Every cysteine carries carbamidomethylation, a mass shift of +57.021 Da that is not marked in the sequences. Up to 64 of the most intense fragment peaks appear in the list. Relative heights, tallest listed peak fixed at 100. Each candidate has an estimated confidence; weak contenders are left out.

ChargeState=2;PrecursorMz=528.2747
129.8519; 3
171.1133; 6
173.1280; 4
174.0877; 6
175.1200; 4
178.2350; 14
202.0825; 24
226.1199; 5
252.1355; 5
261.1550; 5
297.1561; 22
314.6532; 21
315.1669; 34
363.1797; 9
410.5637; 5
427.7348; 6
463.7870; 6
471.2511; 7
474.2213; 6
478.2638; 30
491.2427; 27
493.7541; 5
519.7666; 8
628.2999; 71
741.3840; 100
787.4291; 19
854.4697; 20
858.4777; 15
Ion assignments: y1 +R = 175.12 | y3 +GM = 363.18 | y4 +Q = 491.24 | y5 +H = 628.30 | y5(2+) = 314.65 | y6 +I = 741.38 | y7 +I = 854.47 | y7(2+) = 427.73 | y8(2+) +S = 471.25 | b2 +NS = 202.08 | b3 +I = 315.17 | b3-H2O = 297.16 | a2 = 174.09 | precursor-NH3(2+) = 519.77
Matches:
  NSIIHQGMR, probability 0.99
PTMs: none
Molecular formula: C43H74N16O13S
Theoretical neutral mass: 1054.5342 Da
Precursor mass error: +0.6 ppm
Bond coverage: 7 of 8
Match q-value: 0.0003
Order taken from the database: G7-M8

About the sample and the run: Species in the dataset: Spodoptera frugiperda and Trichoplusia ni. The sample: strain: High Five; material: cells; extract: tryptic peptides, high pH reversed-phase prefractionated; method: MaxQuant Andromeda peak list, HCD FTMS. Proteins were cut into peptides with trypsin. Multiply charged fragments may be listed at their singly charged m/z, since the data were charge-deconvoluted.